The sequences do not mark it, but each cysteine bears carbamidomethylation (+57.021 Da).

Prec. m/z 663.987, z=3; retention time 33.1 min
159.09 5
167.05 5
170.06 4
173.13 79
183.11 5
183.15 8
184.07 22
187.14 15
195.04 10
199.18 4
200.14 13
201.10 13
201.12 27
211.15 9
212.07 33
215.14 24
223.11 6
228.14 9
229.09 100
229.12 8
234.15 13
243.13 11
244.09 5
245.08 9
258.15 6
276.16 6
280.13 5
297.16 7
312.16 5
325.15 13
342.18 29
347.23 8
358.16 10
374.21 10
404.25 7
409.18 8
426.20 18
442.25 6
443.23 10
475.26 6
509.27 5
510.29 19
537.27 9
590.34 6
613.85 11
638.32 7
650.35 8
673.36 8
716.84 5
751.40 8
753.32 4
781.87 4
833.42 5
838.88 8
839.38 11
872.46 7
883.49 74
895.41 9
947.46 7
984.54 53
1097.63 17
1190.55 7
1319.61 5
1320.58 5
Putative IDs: {"SLLDELENENNEWKEK": "very high, 99%"}
Mods: none; Calculated mass: 1988.9327 Da; Intensity explained: 23%; Backbone bonds with an ion: 10 of 15; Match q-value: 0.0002; Measured neutral mass: 1988.939 Da; Order taken from the database: S1-L2, D4-E5, N8-E9, N11-E12, E15-K16
Matched peaks: 276.16 = y2+, 404.25 = y3+, 590.34 = y4+, 833.42 = y6+, 947.46 = y7+, 1190.55 = y9+, 1319.61 = y10+, 716.84 = y11++, 838.88 = y13++, 895.41 = y14++, 201.12 = b2+, 258.15 = y2-H2O+, 183.11 = b2-H2O+, 173.13 = a2+, 358.16 = LDE internal, 159.09 = immonium W, 839.38 = y13++ M+1
Probably co-isolated: NNITPLYYLSK (2+, m/z 663.36): 229.09 = b2+, 234.15 = y2+, 342.18 = b3+, 347.23 = y3+, 443.23 = b4+, 510.29 = y4+, 673.36 = y5+, 883.49 = y7+, 984.54 = y8+, 1097.63 = y9+

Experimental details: Conditions of this sample: organism: Plasmodium falciparum; strain: NF54; extract: streptavidin pull-down of biotinylated proteins; method: nanoLC-MS/MS Orbitrap Exploris 480 DDA positive mode. Digest: trypsin. MS/MS fragmentation: HCD.